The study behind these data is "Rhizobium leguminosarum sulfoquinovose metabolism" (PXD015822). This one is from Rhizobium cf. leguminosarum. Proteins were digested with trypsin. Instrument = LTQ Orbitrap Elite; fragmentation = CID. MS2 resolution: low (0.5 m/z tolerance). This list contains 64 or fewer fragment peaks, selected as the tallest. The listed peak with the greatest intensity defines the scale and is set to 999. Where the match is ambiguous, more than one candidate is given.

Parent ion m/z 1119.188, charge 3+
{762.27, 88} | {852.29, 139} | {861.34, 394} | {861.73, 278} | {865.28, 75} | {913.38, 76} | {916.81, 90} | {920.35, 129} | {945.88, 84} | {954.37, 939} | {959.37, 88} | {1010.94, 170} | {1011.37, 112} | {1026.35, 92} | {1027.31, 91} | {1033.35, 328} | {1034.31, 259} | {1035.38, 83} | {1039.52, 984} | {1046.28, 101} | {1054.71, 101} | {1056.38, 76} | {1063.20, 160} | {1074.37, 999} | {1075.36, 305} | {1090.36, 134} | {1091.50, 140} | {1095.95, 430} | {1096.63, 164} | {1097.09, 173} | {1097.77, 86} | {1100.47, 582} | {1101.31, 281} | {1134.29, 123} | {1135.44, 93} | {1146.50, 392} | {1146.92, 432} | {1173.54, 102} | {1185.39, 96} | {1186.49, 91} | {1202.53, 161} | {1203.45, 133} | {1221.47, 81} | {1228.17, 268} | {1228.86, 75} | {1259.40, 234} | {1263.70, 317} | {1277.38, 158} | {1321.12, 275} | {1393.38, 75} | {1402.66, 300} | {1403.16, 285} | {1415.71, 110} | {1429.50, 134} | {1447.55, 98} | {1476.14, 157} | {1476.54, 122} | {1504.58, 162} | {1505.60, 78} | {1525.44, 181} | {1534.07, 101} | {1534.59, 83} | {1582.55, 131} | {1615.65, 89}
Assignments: {"y9": 1026.35, "y16^2": 861.34, "y18^2": 954.37, "y19^2": 1010.94, "y20^2": 1039.52, "y21^2": 1095.95, "y22^2": 1146.92, "y23^2": 1228.17, "y24^2": 1263.70, "y25^2": 1321.12, "y26^2": 1402.66, "y27^2": 1476.14, "b10": 1063.20, "b12": 1277.38, "b14": 1447.55, "b22^2": 1100.47, "b30^2": 1534.07, "b15 or y28^2": 1504.58}
ID: GSDSGFYDAYTLGLGEPTPISAEHGQGMLDLR selected as M+1
Estimated probability: 0.90
Modifications: none; Molecular formula: C146H220N38O51S; Monoisotopic mass: 3353.5510 Da; Matched intensity: 45%